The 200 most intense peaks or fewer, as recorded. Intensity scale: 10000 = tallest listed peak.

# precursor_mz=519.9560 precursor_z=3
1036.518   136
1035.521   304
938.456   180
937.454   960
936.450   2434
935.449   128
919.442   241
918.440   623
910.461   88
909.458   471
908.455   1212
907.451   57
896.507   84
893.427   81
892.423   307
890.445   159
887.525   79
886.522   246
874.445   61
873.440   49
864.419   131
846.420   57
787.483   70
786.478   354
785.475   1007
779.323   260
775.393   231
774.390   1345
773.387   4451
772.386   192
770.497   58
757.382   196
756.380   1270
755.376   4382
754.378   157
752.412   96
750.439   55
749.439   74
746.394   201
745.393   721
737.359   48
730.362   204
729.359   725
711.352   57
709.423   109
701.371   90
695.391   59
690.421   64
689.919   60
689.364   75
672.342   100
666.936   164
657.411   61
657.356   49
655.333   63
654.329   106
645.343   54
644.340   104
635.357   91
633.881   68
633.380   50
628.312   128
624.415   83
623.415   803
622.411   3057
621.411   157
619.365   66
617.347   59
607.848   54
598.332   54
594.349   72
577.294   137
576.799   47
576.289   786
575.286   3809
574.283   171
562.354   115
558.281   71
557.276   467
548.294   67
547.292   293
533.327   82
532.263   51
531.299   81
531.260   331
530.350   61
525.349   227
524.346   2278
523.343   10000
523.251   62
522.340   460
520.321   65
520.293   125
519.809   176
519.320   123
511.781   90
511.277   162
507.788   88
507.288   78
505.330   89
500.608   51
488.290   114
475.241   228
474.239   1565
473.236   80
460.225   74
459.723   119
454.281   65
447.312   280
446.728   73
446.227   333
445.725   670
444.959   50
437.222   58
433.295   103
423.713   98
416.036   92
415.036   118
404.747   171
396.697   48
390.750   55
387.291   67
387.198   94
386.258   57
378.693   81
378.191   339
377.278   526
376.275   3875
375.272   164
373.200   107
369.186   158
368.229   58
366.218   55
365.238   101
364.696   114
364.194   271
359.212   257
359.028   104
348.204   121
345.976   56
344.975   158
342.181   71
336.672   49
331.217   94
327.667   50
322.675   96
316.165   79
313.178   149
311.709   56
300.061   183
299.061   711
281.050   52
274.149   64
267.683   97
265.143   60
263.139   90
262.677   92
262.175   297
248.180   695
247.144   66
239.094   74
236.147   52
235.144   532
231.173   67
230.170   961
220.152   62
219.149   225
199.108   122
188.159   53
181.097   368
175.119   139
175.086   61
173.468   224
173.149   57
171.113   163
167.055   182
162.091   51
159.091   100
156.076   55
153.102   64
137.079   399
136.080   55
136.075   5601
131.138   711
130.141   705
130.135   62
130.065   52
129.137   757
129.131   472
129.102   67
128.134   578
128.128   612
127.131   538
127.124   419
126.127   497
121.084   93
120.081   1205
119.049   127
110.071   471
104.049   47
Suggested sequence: [TMT6plex]-EDTPTYVFK[TMT6plex]
Confidence: 99%
PTMs: a TMT 6/10/11-plex tag on the N-terminus and a TMT 6/10/11-plex tag on K9 | Elemental formula: C67[13C]8H114N12[15N]2O21 | Error: -1.9 ppm | Intensity explained: 81% | Bond coverage: 8 of 8 | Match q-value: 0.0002 | Organism: Chaetomium thermophilum | Residues the ladder does not order: none
Annotated peaks: Imm-F = 120.08 | Imm-F 13C = 121.08 | reporter = 126.13 | reporter = 127.12 | reporter = 127.13 | reporter = 128.13 | reporter = 128.13 | reporter = 129.13 | reporter = 129.14 | reporter = 130.14 | reporter = 130.14 | reporter = 131.14 | Imm-Y = 136.08 | Imm-Y 13C = 137.08 | int. TP-28 = 171.11 | int. TP-18 = 181.10 | int. TP = 199.11 | int. VF-28 = 219.15 | int. VF-28 13C = 220.15 | tag ion = 230.17 | tag ion 13C = 231.17 | int. YV-28 = 235.14 | int. YV-28 13C = 236.15 | int. VF = 247.14 | y2^2 = 262.18 | y2^2 13C = 262.68 | int. YV = 263.14 | y3^2 = 311.71 | a1 = 331.22 | b1 = 359.21 | y1 = 376.28 | y1 13C = 377.28 | b2 = 474.24 | b2 13C = 475.24 | y2-18 = 505.33 | y2 = 523.34 | y2 13C = 524.35 | y2 13C2 = 525.35 | a3 = 547.29 | a3 13C = 548.29 | b3-18 = 557.28 | b3-18 13C = 558.28 | b3 = 575.29 | b3 13C = 576.29 | b3 13C2 = 577.29 | y3 = 622.41 | y3 13C = 623.42 | y3 13C2 = 624.42 | a4 = 644.34 | a4 13C = 645.34 | b4-18 = 654.33 | b4-18 13C = 655.33 | b4 = 672.34 | a5 = 745.39 | a5 13C = 746.39 | b5-18 = 755.38 | b5-18 13C = 756.38 | b5-18 13C2 = 757.38 | b5 = 773.39 | b5 13C = 774.39 | b5 13C2 = 775.39 | y4 = 785.48 | y4 13C = 786.48 | y4 13C2 = 787.48 | y5 = 886.52 | y5 13C = 887.53 | a6 = 908.46 | a6 13C = 909.46 | a6 13C2 = 910.46 | b6-18 = 918.44 | b6-18 13C = 919.44 | b6 = 936.45 | b6 13C = 937.45 | b6 13C2 = 938.46 | b7 = 1035.52 | b7 13C = 1036.52

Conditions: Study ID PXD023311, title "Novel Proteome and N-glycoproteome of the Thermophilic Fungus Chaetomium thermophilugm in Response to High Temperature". Sampled organism(s): Thermochaetoides thermophila. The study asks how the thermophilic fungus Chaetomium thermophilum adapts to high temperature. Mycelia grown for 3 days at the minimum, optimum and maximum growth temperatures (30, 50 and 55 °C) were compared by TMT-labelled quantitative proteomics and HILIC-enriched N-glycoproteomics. Sample details: strain: CGMCC 3.17990; material: mycelium; medium: CCM medium; time: 3 days growth; temperature: 30, 50 and 55 °C mixed in one TMT set; fraction: 15. Proteins were cut into peptides with trypsin. Measured on Q Exactive Plus (HCD).